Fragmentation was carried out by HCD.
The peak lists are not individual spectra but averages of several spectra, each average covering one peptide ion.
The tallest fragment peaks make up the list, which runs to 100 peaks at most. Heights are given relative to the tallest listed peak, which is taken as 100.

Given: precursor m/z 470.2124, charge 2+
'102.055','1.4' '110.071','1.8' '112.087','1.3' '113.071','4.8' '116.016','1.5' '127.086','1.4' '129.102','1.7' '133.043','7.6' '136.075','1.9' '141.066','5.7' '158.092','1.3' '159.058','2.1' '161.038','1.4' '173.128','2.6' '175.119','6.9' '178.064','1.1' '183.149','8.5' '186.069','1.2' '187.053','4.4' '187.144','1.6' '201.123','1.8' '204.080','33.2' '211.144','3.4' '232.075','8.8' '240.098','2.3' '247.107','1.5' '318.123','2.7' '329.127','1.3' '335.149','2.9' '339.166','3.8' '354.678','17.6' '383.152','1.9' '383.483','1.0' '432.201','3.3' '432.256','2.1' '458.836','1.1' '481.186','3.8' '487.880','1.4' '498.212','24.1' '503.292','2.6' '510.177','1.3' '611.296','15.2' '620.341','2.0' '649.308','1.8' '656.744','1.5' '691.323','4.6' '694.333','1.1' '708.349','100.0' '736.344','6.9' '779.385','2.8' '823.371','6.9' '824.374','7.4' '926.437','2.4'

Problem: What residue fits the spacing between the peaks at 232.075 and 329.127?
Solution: Here the gap is 97.052, a match for proline (P) with its residue mass of 97.053.

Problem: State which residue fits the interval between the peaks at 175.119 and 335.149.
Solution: Observed 160.030, residue mass 160.031, matched to cysteine (C) with carbamidomethylation.

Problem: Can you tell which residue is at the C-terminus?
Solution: Arginine, symbol R.

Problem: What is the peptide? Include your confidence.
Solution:
1) C[Carbamidomethyl]APIYC[Carbamidomethyl]R (confidence 0.99)

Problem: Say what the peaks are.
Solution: 112.087 [R-NH3 immonium], 133.043 [a1+], 136.075 [Y immonium], 158.092 [y1-NH3+], 175.119 [y1+], 183.149 [int PI-CO], 204.080 [a2+], 211.144 [int PI], 232.075 [b2+], 318.123 [y2-NH3+], 329.127 [b3+], 335.149 [y2+], 354.678 [y5++], 481.186 [y3-NH3+], 498.212 [y3+], 611.296 [y4+], 691.323 [y5-NH3+], 708.349 [y5+], 779.385 [y6+]

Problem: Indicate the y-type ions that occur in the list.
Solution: y1, y2, y3, y4, y5 and y6.

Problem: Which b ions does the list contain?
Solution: b2 and b3.

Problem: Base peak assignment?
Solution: It is y5+ at m/z 708.349: the last 5 residues (PIYCR), charge 1+.

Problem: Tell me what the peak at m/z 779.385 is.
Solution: The ion at m/z 779.385 is y6+, corresponding to the last 6 residues (APIYCR), charge 1+.